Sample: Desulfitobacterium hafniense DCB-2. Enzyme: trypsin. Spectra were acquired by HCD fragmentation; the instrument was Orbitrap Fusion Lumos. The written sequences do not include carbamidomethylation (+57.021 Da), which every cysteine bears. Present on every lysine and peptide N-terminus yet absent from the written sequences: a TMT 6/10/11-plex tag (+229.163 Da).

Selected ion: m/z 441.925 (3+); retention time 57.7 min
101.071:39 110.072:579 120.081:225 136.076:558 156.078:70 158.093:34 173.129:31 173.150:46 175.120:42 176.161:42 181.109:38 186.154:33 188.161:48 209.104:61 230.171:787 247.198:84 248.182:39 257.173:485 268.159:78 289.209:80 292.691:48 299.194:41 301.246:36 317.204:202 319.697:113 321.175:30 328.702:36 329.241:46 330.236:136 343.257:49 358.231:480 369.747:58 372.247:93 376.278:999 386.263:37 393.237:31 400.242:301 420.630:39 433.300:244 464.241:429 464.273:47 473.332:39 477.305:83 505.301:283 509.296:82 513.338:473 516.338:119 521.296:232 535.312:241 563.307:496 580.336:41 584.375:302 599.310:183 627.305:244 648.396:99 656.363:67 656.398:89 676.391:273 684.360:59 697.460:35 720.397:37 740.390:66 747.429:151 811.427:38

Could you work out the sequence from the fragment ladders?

Precursor m/z 441.925 at 3+ works out to 1322.753 Da neutral mass.

Starting from water plus a proton (19.018), the y series reads from the C-terminus:
y1 376.278: +357.260 = K(+229.16)
y2 513.338: +137.060 = H
y3 584.375: +71.037 = A
y4 697.460: +113.085 = L/I
Delta mass, final y ion to intact peptide (MH+): 626.30 = a gap, not read here

b fragments, read from the N-terminus, starting with one proton (1.007):
b1 317.204: +316.197 = S with the terminal +229.16
b2 464.241: +147.037 = M(+15.99)
b3 627.305: +163.064 = Y
b4 740.390: +113.085 = L/I
b5 811.427: +71.037 = A
How far from the last b ion to MH+ minus water? 494.32 = tentatively H + K(+229.16), order unknown

Peptide match SM(ox)YLAHK; calc. mass 1322.742 Da. Telling L from I takes more than these masses.

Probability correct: 99%
Peak identities:
| m/z | ion |
|---|---|
| 376.278 | y(1)+ |
| 513.338 | y(2)+ |
| 257.173 | y(2)++ |
| 584.375 | y(3)+ |
| 292.691 | y(3)++ |
| 697.460 | y(4)+ |
| 317.204 | b(1)+ |
| 464.241 | b(2)+ |
| 627.305 | b(3)+ |
| 740.390 | b(4)+ |
| 811.427 | b(5)+ |
| 400.242 | b(2)-CH4SO+ |
| 563.307 | b(3)-CH4SO+ |
| 676.391 | b(4)-CH4SO+ |
| 747.429 | b(5)-CH4SO+ |
| 289.209 | a(1)+ |
| 599.310 | a(3)+ |
| 181.109 | internal AH-CO |
| 209.104 | internal AH |
| 110.072 | imm H |
| 136.076 | imm Y |
| 230.171 | intact tag |